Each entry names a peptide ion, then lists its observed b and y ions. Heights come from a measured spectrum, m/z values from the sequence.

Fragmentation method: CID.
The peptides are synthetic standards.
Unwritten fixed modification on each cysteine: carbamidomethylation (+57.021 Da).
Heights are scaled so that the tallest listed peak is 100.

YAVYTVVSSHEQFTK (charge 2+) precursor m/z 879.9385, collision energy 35
[
334.176(14) <b3>
395.229(12) <y3>
482.230(6) <y8++>
497.239(6) <b4>
523.287(12) <y4>
531.764(3) <y9++>
554.277(8) <b10++>
581.299(14) <y10++>
598.287(11) <b5>
618.798(3) <b11++>
631.822(11) <y11++>
652.330(32) <y5>
697.356(20) <b6>
713.354(53) <y12++>
756.362(2) <b13++>
762.888(36) <y13++>
789.389(23) <y6>
796.424(11) <b7>
798.407(12) <y14++>
806.886(9) <b14++>
963.453(100) <y8>
1062.521(92) <y9>
1107.547(5) <b10>
1161.590(27) <y10>
1236.589(9) <b11>
1262.638(29) <y11>
1364.648(9) <b12>
1425.701(6) <y12>
1511.717(5) <b13>
1595.806(5) <y14>
1612.764(2) <b14>
]

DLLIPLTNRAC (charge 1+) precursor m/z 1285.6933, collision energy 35
[
520.230(1) <y4>
831.414(7) <y7>
944.498(3) <y8>
1036.615(15) <b9>
1057.582(3) <y9>
1107.652(14) <b10>
1170.666(100) <y10>
]

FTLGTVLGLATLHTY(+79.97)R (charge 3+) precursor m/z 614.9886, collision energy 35
[
249.123(14) <b2>
328.631(2) <y4++>
418.149(1) <y2>
419.229(3) <b4>
435.697(4) <y6++>
471.216(5) <y7++>
519.196(5) <y3>
520.277(5) <b5>
527.758(6) <y8++>
556.268(23) <y9++>
656.255(5) <y4>
662.885(18) <b13++>
712.869(12) <y12++>
713.409(6) <b14++>
732.429(15) <b7>
741.379(50) <y13++>
769.339(5) <y5>
789.451(4) <b8>
797.921(100) <y14++>
848.445(12) <y15++>
870.387(2) <y6>
1111.530(1) <y9>
]

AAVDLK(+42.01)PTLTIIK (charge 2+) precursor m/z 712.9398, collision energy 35
[
242.150(1) <b3>
260.197(1) <y2>
357.177(3) <b4>
373.281(2) <y3>
470.261(12) <b5>
474.329(6) <y4>
478.313(3) <y8++>
534.855(4) <y9++>
592.368(9) <y10++>
640.366(39) <b6>
641.903(18) <y11++>
688.460(1) <y6>
785.513(100) <y7>
951.551(4) <b9>
955.619(41) <y8>
1052.599(2) <b10>
1068.703(9) <y9>
1165.683(2) <b11>
1183.730(13) <y10>
1278.767(4) <b12>
]

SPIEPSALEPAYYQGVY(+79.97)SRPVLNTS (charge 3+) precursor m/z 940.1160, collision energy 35
[
298.176(3) <b3>
321.140(3) <y3>
427.219(22) <b4>
434.225(10) <y4>
524.271(2) <b5>
533.293(5) <y5>
608.292(3) <y10++>
630.346(53) <y6>
636.803(24) <y11++>
682.341(5) <b7>
700.832(15) <y12++>
782.364(25) <y13++>
786.447(17) <y7>
795.425(20) <b8>
863.895(5) <y14++>
873.479(37) <y8>
899.414(12) <y15++>
924.467(73) <b9>
947.940(2) <y16++>
1012.462(17) <y17++>
1092.557(19) <b11>
1095.001(81) <b19++>
1116.509(56) <y9>
1193.062(93) <b21++>
1196.565(5) <y21++>
1215.577(8) <y10>
1249.604(100) <b22++>
1255.620(47) <b12>
1272.598(25) <y11>
1306.625(49) <b23++>
1366.154(5) <y24++>
1418.684(15) <b13>
1546.742(19) <b14>
1563.720(2) <y13>
1603.764(5) <b15>
1702.832(3) <b16>
]